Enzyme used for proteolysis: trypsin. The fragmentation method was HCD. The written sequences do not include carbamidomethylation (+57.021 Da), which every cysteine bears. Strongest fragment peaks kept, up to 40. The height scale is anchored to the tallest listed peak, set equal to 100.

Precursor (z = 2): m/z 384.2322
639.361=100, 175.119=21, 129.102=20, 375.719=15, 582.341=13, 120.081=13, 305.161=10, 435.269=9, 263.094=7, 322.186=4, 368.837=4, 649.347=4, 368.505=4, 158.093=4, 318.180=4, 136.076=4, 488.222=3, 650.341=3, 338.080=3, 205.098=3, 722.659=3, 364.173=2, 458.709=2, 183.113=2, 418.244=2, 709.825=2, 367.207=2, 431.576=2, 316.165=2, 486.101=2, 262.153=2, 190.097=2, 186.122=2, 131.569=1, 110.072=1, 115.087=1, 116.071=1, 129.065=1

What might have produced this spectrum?
KGFLFR
Probability: 99%
Alternative assignments: nothing close

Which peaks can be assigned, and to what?
y(5) at 639.36 | y(1) at 175.12 | p-NH3^2 at 375.72 | y(4) at 582.34 | immonium F at 120.08 | y(2)-NH3 at 305.16 | y(3) at 435.27 | y(2) at 322.19 | y(1)-NH3 at 158.09 | int(GFL) at 318.18 | int(GF) at 205.10 | y(3)-NH3 at 418.24 | b(3)-NH3 at 316.17 | b(2) at 186.12

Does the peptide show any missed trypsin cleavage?
1, namely after K1.